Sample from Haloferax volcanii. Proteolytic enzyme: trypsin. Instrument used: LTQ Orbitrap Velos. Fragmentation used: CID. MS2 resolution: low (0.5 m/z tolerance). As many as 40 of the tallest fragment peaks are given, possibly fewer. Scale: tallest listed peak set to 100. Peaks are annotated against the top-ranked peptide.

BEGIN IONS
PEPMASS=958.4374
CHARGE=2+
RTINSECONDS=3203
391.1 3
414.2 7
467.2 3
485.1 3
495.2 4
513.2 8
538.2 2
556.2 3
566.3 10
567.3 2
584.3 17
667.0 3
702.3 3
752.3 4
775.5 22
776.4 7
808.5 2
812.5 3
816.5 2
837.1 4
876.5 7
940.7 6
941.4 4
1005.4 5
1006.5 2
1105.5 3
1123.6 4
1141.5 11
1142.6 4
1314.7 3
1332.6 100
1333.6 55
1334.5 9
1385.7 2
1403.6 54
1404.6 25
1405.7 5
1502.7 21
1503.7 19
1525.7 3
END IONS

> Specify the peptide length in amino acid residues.
A total of 18 residues.

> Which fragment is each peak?
  391.1 y3
  414.2 b5
  485.1 a6
  495.2 b6-H2O
  513.2 b6
  556.2 a7
  566.3 b7-H2O
  567.3 b7-H2O iso1
  584.3 b7
  667.0 y11^2+
  702.3 y12^2+
  775.5 y6
  776.4 y6 iso1
  808.5 y14^2+
  837.1 y15^2+
  876.5 y7
  1005.4 y8
  1006.5 y8 iso1
  1123.6 b12-H2O
  1141.5 b12
  1142.6 b12 iso1
  1332.6 y11
  1333.6 y11 iso1
  1385.7 y12-H2O
  1403.6 y12
  1404.6 y12 iso1
  1502.7 y13
  1503.7 y13 iso1
  1525.7 b15

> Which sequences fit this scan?
1. DGAGIVAPDDETPTWSER 99%

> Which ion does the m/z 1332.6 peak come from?
At m/z 1332.6 the ion is y11, which denotes the last 11 residues (PDDETPTWSER), charge 1+.

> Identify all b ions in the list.
b5, b6, b7, b12 and b15.

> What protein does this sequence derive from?
Cytochrome bc complex cytochrome b subunit (FQA18_17560, A0A558G192), residues 14 to 31.